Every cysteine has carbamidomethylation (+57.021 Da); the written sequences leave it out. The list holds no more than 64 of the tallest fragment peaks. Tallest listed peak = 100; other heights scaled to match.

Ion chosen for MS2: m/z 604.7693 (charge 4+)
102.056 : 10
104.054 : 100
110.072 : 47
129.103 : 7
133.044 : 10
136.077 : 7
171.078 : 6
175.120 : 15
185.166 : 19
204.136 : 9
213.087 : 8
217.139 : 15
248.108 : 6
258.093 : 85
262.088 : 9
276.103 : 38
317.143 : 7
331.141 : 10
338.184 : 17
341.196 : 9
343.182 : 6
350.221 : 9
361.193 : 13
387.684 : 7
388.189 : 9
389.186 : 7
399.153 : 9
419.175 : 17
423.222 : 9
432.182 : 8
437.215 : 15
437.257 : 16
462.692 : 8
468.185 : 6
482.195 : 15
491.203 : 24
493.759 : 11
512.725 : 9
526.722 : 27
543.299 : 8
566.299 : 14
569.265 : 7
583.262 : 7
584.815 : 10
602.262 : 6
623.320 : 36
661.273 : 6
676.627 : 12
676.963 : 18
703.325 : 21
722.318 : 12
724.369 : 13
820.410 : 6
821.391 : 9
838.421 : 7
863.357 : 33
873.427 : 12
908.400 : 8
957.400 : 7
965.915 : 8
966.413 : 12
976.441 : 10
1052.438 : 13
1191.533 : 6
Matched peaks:
| m/z | ion |
|---|---|
| 204.14 | y2 +GK |
| 341.20 | y3 +H |
| 703.33 | y6 +TCT |
| 863.36 | y7 +C |
| 432.18 | y7++ |
| 976.44 | y8 +I |
| 1191.53 | y11 +SGA |
| 722.32 | y13++ +HD |
| 908.40 | y17++ |
| 965.92 | y18++ +N(deam) |
| 676.63 | y19+++ +P |
| 276.10 | b3 +GSM |
| 389.19 | b4 +I |
| 129.10 | y1-H2O |
| 957.40 | y18-NH3++ |
| 258.09 | b3-H2O |
| 583.26 | b6-H2O |
| 248.11 | a3 |
| 361.19 | a4 |
| 213.09 | internal PN(deam) |
| 262.09 | internal CT |
| 399.15 | internal PN(deam)GE |
| 102.06 | Imm-E |
| 104.05 | Imm-M |
| 110.07 | Imm-H |
| 133.04 | Imm-C(cam) |
| 676.96 | y19+++ 13C |
| 966.41 | y18++ 13C |
Plausible peptides: {"GSMIPN(deam)GESVHDSGAICTCTHGK": "99%"}
PTMs: deamidation on N6
Chemical formula: C96H154N30O37S3
Precursor error: +9.4 ppm
Matched intensity: 55%
Protein: Mucin-5AC (MUC5AC, P98088)
Protein's organism: Homo sapiens
Stretches of unproven order: G1-M3, G7-V10, H11-D12, S13-A15, T18-T20, G22-K23

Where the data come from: Taxonomy: Homo sapiens. Peptides were produced with trypsin as the protease. The peptide ions were fragmented by HCD.